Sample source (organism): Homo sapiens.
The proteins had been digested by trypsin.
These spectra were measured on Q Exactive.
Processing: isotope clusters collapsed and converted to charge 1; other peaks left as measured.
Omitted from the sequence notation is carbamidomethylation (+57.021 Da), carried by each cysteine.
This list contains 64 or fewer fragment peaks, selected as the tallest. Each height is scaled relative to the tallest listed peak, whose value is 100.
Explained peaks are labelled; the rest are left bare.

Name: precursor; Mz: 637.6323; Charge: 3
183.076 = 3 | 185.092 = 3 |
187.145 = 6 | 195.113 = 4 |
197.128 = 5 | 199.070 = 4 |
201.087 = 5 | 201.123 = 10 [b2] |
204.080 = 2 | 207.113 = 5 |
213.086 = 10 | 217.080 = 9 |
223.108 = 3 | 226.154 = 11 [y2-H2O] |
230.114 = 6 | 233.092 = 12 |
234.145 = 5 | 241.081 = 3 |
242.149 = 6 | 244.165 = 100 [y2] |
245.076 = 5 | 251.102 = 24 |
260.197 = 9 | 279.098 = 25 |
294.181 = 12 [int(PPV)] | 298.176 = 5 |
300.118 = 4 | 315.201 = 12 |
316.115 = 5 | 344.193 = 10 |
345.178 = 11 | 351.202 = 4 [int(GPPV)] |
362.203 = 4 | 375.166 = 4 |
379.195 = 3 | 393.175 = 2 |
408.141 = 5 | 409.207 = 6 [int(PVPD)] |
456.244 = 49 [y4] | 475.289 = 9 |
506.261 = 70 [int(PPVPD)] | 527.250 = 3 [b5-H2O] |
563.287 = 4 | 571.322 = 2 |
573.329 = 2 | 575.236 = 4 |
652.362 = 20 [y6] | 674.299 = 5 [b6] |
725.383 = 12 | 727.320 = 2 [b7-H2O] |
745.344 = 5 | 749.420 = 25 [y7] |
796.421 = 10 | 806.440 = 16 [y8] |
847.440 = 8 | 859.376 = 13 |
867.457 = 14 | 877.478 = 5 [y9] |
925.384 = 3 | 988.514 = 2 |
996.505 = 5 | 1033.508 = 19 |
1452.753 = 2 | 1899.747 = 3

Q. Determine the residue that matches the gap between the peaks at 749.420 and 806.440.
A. It works out to 57.020, which fits glycine (G) (residue mass 57.021).

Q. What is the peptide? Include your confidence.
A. VTDTQEAECAGPPVPDPK
How sure: secure, 99%

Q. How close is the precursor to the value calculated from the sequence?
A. theoretical_mz=637.6315; error=+1.2 ppm.

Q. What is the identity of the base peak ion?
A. Peak m/z 244.165 -> y2: the last 2 residues (PK), charge 1+.

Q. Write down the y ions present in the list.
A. y2, y4, y6, y7, y8 and y9.